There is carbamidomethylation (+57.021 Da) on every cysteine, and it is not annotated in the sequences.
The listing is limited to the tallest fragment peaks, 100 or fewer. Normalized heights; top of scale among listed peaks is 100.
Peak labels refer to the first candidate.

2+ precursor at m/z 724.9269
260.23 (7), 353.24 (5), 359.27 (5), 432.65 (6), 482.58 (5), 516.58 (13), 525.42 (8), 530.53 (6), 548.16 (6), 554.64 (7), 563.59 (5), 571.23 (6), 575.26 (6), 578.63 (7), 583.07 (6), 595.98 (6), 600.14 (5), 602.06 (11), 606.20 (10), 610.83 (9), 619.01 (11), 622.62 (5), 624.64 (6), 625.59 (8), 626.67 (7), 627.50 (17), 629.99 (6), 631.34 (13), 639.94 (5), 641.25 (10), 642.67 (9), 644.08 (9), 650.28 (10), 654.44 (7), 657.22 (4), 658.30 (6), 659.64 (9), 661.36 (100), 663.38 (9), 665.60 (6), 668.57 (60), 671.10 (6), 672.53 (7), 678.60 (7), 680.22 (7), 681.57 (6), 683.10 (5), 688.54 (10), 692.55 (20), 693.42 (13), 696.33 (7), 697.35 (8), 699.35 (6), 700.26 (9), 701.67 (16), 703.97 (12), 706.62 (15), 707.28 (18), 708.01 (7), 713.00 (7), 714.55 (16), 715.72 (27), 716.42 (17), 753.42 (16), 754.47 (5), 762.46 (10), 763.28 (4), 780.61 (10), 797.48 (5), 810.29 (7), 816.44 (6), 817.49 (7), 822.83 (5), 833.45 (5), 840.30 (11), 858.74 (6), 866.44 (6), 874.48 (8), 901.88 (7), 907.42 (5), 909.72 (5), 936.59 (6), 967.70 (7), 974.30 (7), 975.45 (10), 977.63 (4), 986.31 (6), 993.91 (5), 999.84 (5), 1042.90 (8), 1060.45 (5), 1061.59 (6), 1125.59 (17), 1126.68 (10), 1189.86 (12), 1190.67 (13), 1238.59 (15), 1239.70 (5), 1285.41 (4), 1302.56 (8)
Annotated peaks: y12(2+) (668.57); precursor-H2O(2+) (715.72); y10 (1125.59); y6 (753.42); y11 (1238.59); b11 (1189.86); y10 iso1 (1126.68); b12 (1302.56); b7 (696.33); y2 (260.23); y7 (866.44); a4 (353.24); y11 iso1 (1239.70); y6 iso1 (754.47); b8 (833.45)
Peptide candidates:
#1 IPLGTTIHNIELK 99%
Error: -0.4 ppm; Backbone bonds with an ion: 8 of 12; Precursor neutral mass: 1447.839 Da

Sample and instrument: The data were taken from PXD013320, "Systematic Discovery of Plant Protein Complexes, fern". Sampled organism(s): Ceratopteris richardii. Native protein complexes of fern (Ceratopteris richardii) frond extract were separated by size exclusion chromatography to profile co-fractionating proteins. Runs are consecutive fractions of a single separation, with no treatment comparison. Digestion: trypsin. The spectra were recorded on Orbitrap Fusion. Expect fragment mass errors of up to 0.5 m/z.